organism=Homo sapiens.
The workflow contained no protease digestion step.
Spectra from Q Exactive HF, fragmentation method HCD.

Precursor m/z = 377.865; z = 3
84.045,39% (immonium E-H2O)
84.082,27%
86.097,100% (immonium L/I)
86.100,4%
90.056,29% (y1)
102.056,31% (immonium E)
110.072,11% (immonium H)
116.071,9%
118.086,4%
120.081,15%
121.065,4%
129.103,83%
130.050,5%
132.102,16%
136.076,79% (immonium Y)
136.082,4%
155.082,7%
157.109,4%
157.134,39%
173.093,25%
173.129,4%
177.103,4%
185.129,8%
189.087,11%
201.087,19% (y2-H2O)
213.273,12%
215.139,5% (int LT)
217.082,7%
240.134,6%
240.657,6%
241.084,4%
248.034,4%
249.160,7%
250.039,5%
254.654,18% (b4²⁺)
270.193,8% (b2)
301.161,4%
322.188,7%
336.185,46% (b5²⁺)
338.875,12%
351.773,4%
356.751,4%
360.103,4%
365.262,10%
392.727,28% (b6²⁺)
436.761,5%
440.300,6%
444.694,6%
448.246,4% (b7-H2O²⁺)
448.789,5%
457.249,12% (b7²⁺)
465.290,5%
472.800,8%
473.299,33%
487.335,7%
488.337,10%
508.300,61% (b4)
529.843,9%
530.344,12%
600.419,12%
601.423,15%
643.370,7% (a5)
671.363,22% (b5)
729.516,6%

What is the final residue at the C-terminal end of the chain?
A, alanine.

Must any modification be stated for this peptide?
Modifications to report: none.

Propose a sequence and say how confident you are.
RLTHYIEEA (almost certain)

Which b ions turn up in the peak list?
b2, b4, b5, b6 and b7.

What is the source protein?
DDB1- and CUL4-associated factor 10 (DCAF10, Q5QP82), residues 460 to 468.